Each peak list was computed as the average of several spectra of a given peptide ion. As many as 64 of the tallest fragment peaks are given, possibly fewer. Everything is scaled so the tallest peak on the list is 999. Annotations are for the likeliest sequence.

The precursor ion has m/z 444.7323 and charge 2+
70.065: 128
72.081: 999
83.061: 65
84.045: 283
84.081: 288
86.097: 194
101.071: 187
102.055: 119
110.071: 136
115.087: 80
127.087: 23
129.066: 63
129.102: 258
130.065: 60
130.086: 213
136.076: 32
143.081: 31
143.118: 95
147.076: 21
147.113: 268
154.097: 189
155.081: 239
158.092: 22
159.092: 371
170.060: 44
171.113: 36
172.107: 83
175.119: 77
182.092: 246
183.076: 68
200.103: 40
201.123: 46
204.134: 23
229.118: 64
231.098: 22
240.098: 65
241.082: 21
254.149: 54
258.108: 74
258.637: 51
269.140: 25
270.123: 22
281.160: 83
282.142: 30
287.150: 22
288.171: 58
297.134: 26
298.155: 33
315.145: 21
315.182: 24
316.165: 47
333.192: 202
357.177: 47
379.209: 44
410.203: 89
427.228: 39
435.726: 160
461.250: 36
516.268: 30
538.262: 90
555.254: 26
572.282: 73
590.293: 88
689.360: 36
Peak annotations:
- y1 +K, 147.11
- y2 +W, 333.19
- y3 +Q, 461.25
- y4 +E, 590.29
- y5 +V, 689.36
- b2 +QA, 200.10
- y1-H2O, 129.10
- y1-NH3, 130.09
- y2-H2O, 315.18
- y2-NH3, 316.17
- y4-H2O, 572.28
- b2-H2O, 182.09
- b2-NH3, 183.08
- b3-H2O, 281.16
- b3-NH3, 282.14
- b4-H2O, 410.20
- b5-H2O, 538.26
- a1, 101.07
- a2, 172.11
- precursor-H2O^2, 435.73
- int(AV-CO), 143.12
- int(AV), 171.11
- int(VE-CO), 201.12
- int(VE), 229.12
- int(EQ-H2O), 240.10
- int(EQ), 258.11
- int(QW-CO), 287.15
- int(QW), 315.15
- int(VEQ), 357.18
- Imm-V, 72.08
- Imm-E-H2O, 84.05
- Imm-K-NH3, 84.08
- Imm-E, 102.06
- Imm-W, 159.09
Best match: QAVEQWK (firm)
Formula: C40H61N11O12 | Theoretical neutral mass: 887.4501 Da | Share of listed intensity explained: 72% | Cleavages seen: 5 of 6 | Order not fixed by the main ion series: Q1-A2

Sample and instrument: In terms of species, the sample is from Escherichia coli. The spectra were recorded with HCD fragmentation.